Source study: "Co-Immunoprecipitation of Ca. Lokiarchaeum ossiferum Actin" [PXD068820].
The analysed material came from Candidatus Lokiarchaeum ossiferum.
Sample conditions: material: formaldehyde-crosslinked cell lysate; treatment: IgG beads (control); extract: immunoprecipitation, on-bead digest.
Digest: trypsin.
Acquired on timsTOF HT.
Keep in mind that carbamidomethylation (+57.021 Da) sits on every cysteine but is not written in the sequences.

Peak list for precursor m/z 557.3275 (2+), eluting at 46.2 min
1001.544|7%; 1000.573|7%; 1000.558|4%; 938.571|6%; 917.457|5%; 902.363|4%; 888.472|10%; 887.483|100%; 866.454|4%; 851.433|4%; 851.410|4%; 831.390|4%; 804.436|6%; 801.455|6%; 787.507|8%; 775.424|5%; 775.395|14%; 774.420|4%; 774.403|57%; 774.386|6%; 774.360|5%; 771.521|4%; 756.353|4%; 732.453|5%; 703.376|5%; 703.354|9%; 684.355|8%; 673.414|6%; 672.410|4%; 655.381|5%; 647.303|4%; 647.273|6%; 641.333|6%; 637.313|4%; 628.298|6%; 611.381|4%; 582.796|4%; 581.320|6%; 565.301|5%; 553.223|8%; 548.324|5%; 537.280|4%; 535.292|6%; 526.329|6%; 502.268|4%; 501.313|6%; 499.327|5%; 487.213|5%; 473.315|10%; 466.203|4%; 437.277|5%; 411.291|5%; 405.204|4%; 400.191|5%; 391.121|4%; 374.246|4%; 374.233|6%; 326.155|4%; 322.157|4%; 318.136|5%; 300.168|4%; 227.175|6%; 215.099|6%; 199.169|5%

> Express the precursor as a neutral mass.
(m/z − 1.00728) × 2 = 1112.640 Da.

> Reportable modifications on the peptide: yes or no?
Modifications to report: none.

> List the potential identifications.
LLLADDVGLGK
Confidence: very strong

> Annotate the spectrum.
[(374.233, "y4"), (473.315, "y5 +V"), (703.354, "y7 +DD"), (774.403, "y8 +A"), (887.483, "y9 +L"), (1000.573, "y10 +L"), (227.175, "b2 +LL"), (411.291, "b4 +LA"), (526.329, "b5 +D"), (548.324, "precursor-H2O 2+")]

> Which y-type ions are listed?
y4, y5, y7, y8, y9 and y10.

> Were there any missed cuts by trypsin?
Missed sites: 0.